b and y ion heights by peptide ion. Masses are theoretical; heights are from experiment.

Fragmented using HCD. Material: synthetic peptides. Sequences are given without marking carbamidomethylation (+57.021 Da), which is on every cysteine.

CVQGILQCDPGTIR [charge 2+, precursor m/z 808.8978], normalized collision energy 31
(175.119, 9) (y1), (260.106, 22) (b2), (288.203, 2) (y2), (388.165, 14) (b3), (389.251, 1) (y3), (445.186, 20) (b4)
(473.724, 1) (y8 2+), (530.266, 11) (y9 2+), (543.325, 100) (y5), (558.270, 8) (b5), (658.352, 4) (y6), (671.354, 2) (b6)
(799.413, 4) (b7), (818.383, 15) (y7), (946.441, 29) (y8), (1059.525, 55) (y9), (1172.609, 6) (y10), (1229.631, 29) (y11)
(1357.689, 12) (y12)

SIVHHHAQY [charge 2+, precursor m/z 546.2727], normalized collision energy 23
(182.081, 2) (y1), (201.123, 12) (b2), (300.192, 4) (b3), (310.140, 15) (y2), (356.188, 2) (b6 2+), (381.177, 7) (y3)
(391.706, 7) (b7 2+), (396.680, 11) (y6 2+), (437.251, 11) (b4), (446.215, 36) (y7 2+), (455.736, 100) (b8 2+), (518.236, 9) (y4)
(574.310, 7) (b5), (655.295, 15) (y5), (711.369, 16) (b6), (782.406, 29) (b7), (792.354, 18) (y6), (891.422, 15) (y7)

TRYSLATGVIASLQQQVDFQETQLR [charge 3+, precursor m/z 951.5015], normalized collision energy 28
(175.119, 18) (y1), (258.156, 2) (b2), (288.203, 14) (y2), (311.171, 2) (b5 2+), (416.262, 14) (y3), (421.219, 2) (b3)
(425.725, 9) (b8 2+), (475.259, 25) (b9 2+), (508.251, 3) (b4), (517.309, 33) (y4), (531.801, 12) (b10 2+), (567.319, 8) (b11 2+)
(610.835, 8) (b12 2+), (621.336, 12) (b5), (646.352, 34) (y5), (692.373, 16) (b6), (696.349, 3) (y11 2+), (760.379, 2) (y12 2+)
(774.410, 34) (y6), (793.420, 13) (b7), (795.436, 12) (b15 2+), (850.442, 28) (b8), (859.465, 11) (b16 2+), (908.999, 4) (b17 2+)
(921.479, 49) (y7), (949.510, 80) (b9), (952.497, 67) (y16 2+), (1036.506, 100) (y8), (1062.594, 37) (b10), (1133.631, 35) (b11)
(1135.574, 69) (y9), (1220.663, 26) (b12), (1263.633, 38) (y10), (1333.747, 28) (b13), (1391.691, 39) (y11), (1461.806, 25) (b14)
(1519.750, 17) (y12), (1589.865, 6) (b15), (1632.834, 5) (y13), (1719.866, 6) (y14)

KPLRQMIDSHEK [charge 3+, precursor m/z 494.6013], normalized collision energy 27
(147.113, 5) (y1), (207.111, 1) (y3 2+), (226.155, 1) (b2), (276.155, 3) (y2), (339.239, 1) (b3), (377.723, 1) (b6 2+)
(413.214, 1) (y3), (434.265, 2) (b7 2+), (491.779, 4) (b8 2+), (494.232, 31) (y8 2+), (500.246, 6) (y4), (535.295, 1) (b9 2+)
(572.282, 1) (y9 2+), (603.824, 5) (b10 2+), (615.273, 4) (y5), (628.824, 6) (y10 2+), (668.346, 13) (b11 2+), (677.351, 100) (y11 2+)
(728.357, 2) (y6), (754.439, 1) (b6), (859.398, 1) (y7), (982.550, 1) (b8)

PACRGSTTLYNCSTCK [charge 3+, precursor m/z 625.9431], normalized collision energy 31
(147.113, 10) (y1), (169.097, 9) (b2), (307.143, 24) (y2), (315.145, 5) (b6 2+), (328.131, 6) (y5 2+), (365.669, 12) (b7 2+)
(408.191, 18) (y3), (416.193, 55) (b8 2+), (466.684, 16) (y7 2+), (472.735, 34) (b9 2+), (495.223, 26) (y4), (523.226, 3) (y8 2+)
(554.266, 9) (b10 2+), (611.288, 8) (b11 2+), (629.282, 8) (b6), (655.254, 47) (y5), (730.330, 17) (b7), (769.297, 100) (y6)
(831.378, 58) (b8), (854.366, 19) (y14 2+), (889.885, 31) (y15 2+), (932.360, 100) (y7), (944.462, 57) (b9), (1045.444, 18) (y8)
(1107.525, 11) (b10), (1146.492, 6) (y9), (1221.568, 4) (b11)

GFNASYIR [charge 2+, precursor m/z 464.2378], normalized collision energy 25
(175.119, 11) (y1), (205.097, 36) (b2), (288.203, 7) (y2), (305.171, 1) (y5 2+), (319.140, 20) (b3), (362.193, 6) (y6 2+)
(390.177, 7) (b4), (435.727, 2) (y7 2+), (451.266, 22) (y3), (477.209, 1) (b5), (538.298, 65) (y4), (609.336, 50) (y5)
(640.273, 1) (b6), (723.378, 100) (y6)